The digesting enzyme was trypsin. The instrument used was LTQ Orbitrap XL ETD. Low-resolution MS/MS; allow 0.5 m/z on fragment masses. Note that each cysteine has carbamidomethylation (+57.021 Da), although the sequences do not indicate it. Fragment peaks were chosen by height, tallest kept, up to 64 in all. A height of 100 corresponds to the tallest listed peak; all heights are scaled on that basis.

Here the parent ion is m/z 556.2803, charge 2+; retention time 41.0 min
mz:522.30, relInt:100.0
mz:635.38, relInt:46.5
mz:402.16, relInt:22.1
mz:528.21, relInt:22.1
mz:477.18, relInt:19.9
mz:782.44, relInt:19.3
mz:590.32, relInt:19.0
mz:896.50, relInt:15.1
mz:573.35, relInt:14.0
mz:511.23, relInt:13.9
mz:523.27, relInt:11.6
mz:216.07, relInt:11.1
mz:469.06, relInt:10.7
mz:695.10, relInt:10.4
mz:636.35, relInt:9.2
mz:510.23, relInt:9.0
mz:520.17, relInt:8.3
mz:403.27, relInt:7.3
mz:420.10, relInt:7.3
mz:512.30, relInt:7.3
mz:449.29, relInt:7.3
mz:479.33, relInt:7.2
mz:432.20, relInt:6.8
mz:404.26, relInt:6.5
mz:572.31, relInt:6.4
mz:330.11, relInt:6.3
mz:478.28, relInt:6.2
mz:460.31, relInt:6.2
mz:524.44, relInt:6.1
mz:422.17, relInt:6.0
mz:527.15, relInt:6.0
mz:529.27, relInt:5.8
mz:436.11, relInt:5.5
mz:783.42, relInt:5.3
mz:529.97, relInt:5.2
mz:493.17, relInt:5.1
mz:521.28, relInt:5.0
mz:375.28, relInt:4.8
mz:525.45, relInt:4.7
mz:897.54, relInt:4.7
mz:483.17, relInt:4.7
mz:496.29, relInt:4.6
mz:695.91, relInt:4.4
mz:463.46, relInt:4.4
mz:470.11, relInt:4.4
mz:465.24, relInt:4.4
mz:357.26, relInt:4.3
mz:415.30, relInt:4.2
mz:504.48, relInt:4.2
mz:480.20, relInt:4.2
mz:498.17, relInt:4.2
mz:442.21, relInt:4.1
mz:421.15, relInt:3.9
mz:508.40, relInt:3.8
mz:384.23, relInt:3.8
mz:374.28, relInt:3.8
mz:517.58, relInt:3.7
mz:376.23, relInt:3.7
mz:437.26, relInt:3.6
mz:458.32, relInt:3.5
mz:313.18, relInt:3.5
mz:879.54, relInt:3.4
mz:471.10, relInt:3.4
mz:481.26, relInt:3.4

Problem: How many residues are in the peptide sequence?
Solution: Residues: 9.

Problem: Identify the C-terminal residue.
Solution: R, arginine.

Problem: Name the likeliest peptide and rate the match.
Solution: TNNFLPSYR
Certainty: very strong
Other contenders: none

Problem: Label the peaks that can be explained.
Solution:
b2 216.07
b3-NH3 313.18
b3 330.11
b4 477.18
b4+i 478.28
y4 522.30
y4+i 523.27
b5-H2O 572.31
b5-NH3 573.35
b5 590.32
y5 635.38
y5+i 636.35
y6 782.44
y6+i 783.42
y7-NH3 879.54
y7 896.50
y7+i 897.54